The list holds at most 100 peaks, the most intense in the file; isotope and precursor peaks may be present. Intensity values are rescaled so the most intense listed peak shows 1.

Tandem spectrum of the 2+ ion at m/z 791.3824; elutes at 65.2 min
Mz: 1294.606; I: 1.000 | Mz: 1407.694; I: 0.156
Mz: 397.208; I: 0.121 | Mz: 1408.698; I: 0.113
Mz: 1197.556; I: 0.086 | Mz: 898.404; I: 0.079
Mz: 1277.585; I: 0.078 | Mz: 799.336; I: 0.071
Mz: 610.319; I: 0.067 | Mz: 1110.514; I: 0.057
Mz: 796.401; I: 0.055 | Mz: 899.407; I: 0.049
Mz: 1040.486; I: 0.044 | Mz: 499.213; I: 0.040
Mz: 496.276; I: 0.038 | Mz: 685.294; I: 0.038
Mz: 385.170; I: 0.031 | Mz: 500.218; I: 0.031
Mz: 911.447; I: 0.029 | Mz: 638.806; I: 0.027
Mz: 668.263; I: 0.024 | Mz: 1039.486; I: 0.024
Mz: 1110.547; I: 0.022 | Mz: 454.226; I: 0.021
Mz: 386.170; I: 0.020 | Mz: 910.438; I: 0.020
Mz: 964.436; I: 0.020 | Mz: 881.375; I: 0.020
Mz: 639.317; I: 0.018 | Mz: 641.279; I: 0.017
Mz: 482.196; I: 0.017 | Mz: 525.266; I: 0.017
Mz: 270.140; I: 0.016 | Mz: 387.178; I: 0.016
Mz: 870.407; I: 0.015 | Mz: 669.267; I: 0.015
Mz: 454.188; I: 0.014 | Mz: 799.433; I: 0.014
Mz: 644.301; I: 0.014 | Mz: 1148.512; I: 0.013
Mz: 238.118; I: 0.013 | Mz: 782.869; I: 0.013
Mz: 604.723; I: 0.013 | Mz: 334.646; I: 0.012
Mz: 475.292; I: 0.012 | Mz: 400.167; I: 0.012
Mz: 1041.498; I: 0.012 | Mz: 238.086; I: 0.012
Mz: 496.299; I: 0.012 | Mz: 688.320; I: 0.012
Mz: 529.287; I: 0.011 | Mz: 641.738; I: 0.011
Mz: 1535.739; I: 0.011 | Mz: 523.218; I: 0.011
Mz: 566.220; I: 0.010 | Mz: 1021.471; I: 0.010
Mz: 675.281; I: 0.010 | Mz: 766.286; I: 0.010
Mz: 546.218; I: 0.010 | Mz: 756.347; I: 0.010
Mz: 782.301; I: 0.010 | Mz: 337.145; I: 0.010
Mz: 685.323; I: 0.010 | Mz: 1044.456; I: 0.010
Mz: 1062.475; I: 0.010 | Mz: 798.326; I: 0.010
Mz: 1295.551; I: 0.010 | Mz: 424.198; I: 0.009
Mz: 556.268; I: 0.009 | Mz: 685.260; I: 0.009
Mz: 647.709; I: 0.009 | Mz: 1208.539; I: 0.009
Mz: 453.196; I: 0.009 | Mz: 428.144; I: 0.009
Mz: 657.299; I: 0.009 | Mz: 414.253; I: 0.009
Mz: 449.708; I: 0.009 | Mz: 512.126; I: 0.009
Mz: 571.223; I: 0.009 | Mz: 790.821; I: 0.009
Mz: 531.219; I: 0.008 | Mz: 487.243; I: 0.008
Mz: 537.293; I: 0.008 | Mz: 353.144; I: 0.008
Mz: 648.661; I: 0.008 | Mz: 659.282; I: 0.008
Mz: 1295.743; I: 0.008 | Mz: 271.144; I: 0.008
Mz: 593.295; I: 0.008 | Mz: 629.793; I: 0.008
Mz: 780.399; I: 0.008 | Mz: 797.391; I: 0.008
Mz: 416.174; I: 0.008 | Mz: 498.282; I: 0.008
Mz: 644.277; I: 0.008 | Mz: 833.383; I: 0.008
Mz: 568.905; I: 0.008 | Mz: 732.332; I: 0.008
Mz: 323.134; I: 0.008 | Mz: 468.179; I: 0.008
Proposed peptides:
1. SSLPSAENWNVYSK (99%)
Formula: C70H104N18O24 | Monoisotopic mass: 1580.7471 Da | Explained intensity: 64% | Cleavages seen: 10 of 13 | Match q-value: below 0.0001 | Order taken from the database: Y12-K14
Peak identities: 1294.606 [y11], 1407.694 [y12], 397.208 [y3], 1408.698 [y12 M+1], 1197.556 [y10], 1277.585 [y11-NH3], 610.319 [y5], 1110.514 [y9], 796.401 [y6], 499.213 [int PSAEN], 496.276 [y4], 685.294 [int PSAENW], 385.170 [int PSAE], 638.806 [y11-H2O++], 1039.486 [y8], 454.226 [b5-H2O], 910.438 [y7], 525.266 [b6-H2O], 782.869 [parent-NH3++], 1021.471 [y8-H2O], 593.295 [y5-NH3]

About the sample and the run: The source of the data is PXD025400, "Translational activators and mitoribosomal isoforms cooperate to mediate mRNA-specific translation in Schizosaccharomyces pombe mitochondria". The sample analysed here came from Schizosaccharomyces pombe 927. Sample details: material: mitochondria; extract: anti-cMyc immunoprecipitate. Protein digestion was performed with trypsin. Instrument of acquisition: timsTOF Pro.